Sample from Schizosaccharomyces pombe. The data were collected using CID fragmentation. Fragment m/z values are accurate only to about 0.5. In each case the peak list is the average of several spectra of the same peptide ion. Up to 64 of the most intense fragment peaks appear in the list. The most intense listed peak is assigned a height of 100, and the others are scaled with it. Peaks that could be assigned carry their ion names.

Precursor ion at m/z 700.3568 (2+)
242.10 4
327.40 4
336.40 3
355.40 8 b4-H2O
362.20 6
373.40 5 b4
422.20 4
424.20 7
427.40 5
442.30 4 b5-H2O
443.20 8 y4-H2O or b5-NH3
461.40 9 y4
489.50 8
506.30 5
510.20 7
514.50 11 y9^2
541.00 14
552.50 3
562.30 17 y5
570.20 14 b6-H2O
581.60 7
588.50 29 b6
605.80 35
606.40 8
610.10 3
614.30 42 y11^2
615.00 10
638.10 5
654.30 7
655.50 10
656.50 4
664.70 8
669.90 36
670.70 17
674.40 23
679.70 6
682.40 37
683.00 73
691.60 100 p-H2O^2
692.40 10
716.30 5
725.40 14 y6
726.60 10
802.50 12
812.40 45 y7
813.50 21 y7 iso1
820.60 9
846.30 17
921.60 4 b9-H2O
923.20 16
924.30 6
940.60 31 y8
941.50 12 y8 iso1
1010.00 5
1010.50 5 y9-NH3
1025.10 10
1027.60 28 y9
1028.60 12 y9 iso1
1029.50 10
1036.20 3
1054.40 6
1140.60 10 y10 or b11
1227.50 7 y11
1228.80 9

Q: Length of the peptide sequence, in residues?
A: 13 residues in total.

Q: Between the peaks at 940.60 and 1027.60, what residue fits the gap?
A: The difference is 87.00, which corresponds to serine (S), residue mass 87.03.

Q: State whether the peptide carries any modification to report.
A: None to report.

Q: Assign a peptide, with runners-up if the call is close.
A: TASLSQSYTNSLK
Conf.: almost certain

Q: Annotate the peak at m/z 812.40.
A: At m/z 812.40: y7, corresponding to the last 7 residues (SYTNSLK), charge 1+.

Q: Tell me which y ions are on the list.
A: y4, y5, y6, y7, y8, y9 and y11.

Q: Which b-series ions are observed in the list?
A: b4 and b6.